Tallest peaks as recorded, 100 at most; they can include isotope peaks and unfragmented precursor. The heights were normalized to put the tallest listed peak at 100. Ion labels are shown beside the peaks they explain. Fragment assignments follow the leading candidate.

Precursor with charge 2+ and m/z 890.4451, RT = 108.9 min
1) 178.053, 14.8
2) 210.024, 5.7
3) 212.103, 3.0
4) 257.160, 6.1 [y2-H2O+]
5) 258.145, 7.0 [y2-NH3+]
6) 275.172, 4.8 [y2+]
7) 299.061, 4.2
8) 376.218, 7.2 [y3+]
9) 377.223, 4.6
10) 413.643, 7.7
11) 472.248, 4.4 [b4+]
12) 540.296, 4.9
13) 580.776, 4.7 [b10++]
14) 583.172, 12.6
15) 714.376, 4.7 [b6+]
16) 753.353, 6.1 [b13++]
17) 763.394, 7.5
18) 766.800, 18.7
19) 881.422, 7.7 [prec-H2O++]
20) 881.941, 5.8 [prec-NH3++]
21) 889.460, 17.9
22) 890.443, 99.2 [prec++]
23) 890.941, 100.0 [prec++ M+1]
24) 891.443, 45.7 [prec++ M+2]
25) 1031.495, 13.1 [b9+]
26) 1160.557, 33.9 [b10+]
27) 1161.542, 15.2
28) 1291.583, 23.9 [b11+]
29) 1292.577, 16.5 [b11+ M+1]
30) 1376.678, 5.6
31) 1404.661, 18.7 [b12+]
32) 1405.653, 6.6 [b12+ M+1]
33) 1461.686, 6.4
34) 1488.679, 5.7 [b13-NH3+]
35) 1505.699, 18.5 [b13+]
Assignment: SIRDIETSEEMLTQK
Confidence: 0.99
PTMs: none
Chemical formula: C73H126N20O29S
Calculated monoisotopic mass: 1778.8720 Da
Precursor error: +2.0 ppm
Explained intensity: 77%
Bonds covered: 7 of 14
Protein: Inhibitor of nuclear factor kappa-B kinase-interacting protein (Ikbip, Q9DBZ1)
Taxon: Mus musculus
Precursor neutral mass: 1778.876 Da

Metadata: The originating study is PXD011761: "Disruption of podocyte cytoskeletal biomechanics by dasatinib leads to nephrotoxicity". Organism of origin: Mus musculus. Sample conditions: strain: conditionally immortalized mouse podocyte line; material: differentiated podocytes (cultured cells); treatment: dasatinib; dose: 2 µM; time: 1 h treatment; extract: phosphotyrosine immunoprecipitation, in-gel trypsin digest. The protease here was trypsin. Instrument used: Q Exactive.